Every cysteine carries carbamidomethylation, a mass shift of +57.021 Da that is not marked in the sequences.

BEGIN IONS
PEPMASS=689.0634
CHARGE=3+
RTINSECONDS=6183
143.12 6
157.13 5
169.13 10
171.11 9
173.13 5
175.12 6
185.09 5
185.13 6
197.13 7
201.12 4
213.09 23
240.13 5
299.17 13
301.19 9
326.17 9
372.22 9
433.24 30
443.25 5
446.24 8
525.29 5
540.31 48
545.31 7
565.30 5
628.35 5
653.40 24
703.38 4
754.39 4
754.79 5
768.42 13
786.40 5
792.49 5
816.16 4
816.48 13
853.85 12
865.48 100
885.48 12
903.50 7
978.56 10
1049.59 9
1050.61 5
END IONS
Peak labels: 301.19: y3 +GPK, 372.22: y4 +A, 540.31: y6 +PA, 653.40: y7 +I, 768.42: y8 +D, 865.48: y9 +P, 433.24: y9^2+, 978.56: y10 +L, 1049.59: y11 +A, 171.11: b2 +VA, 299.17: b3 +Q, 446.24: b4 +F, 545.31: b5 +V, 703.38: b7 +TG, 903.50: b9 +LS, 628.35: b6-H2O, 885.48: b9-H2O, 143.12: a2, 157.13: internal-IA-CO, 173.13: internal-VT-CO, 185.09: internal-PD-CO, 185.13: internal-IA, 201.12: internal-VT, 213.09: internal-PD, 240.13: internal-PAA, 326.17: internal-LPD, 565.30: internal-PDIPAA
Peptide call: VAQFVTGLSIALPDIPAAGPK
Probability: 99%
PTMs: none
Chemical formula: C96H157N23O27
Calculated monoisotopic mass: 2064.1619 Da
Precursor mass error: +3.1 ppm
Intensity explained: 82%
Bond coverage: 14 of 20
Source protein: Matrix-associated zinc metalloprotease FibA (fibA, Q1CZD2)
Order not shown by the fragments: V1-A2, T6-G7, L8-S9, P16-A17, G19-K21

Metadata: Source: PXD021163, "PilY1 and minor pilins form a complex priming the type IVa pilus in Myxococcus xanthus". Species: Myxococcus xanthus DK 1622. The sample: strain: DK1622 derivative. Peptides were generated by digestion with trypsin. Run on Q Exactive.